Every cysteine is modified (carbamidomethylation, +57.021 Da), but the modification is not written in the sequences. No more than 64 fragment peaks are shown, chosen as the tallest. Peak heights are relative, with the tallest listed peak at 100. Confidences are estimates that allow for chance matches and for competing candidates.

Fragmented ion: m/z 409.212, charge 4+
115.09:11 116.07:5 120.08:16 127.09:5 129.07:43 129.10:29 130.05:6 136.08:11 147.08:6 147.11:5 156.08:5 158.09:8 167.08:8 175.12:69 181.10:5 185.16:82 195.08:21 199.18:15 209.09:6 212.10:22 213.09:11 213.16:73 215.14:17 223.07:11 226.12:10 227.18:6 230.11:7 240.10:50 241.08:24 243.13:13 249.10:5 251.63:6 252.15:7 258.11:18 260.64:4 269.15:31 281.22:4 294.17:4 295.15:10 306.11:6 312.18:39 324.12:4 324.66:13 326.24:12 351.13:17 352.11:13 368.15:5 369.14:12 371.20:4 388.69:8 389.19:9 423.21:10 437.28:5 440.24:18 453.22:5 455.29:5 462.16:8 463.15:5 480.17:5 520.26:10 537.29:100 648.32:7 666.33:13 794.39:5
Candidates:
- VLLEQQEQEPQHR: 99%
Modified residues: none; Molecular formula: C69H112N22O24; Monoisotopic mass: 1632.8220 Da; Share of listed intensity explained: 66%; Cleavages seen: 9 of 12; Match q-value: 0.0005; Precursor neutral mass: 1632.819 Da
Labelled peaks:
115.09 11 ?
116.07 5 ?
120.08 16 ?
127.09 5 ?
129.07 43 ?
129.10 29 ?
130.05 6 ?
136.08 11 ?
147.08 6 ?
147.11 5 ?
156.08 5 ?
158.09 8 y1-NH3
167.08 8 ?
175.12 69 y1
181.10 5 ?
185.16 82 a2
195.08 21 ?
199.18 15 internal LL-CO
209.09 6 ?
212.10 22 ?
213.09 11 ?
213.16 73 b2
215.14 17 internal LE-CO
223.07 11 ?
226.12 10 internal PQ
227.18 6 internal LL
230.11 7 internal EQ-CO
240.10 50 internal EQ-H2O
241.08 24 ?
243.13 13 internal LE
249.10 5 ?
251.63 6 ?
252.15 7 ?
258.11 18 internal EQ
260.64 4 y4-NH3^2
269.15 31 y4^2
281.22 4 ?
294.17 4 y2-H2O
295.15 10 y2-NH3
306.11 6 ?
312.18 39 y2
324.12 4 ?
324.66 13 y5-H2O^2
326.24 12 b3
351.13 17 ?
352.11 13 ?
368.15 5 ?
369.14 12 ?
371.20 4 internal LEQ
388.69 8 y6-H2O^2
389.19 9 y6-NH3^2
423.21 10 y3-NH3
437.28 5 b4-H2O
440.24 18 y3
453.22 5 y7-H2O^2
455.29 5 b4
462.16 8 ?
463.15 5 ?
480.17 5 ?
520.26 10 y4-NH3
537.29 100 y4
648.32 7 y5-H2O
666.33 13 y5
794.39 5 y6

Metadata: Enzyme: trypsin. Which fragmentation method? HCD.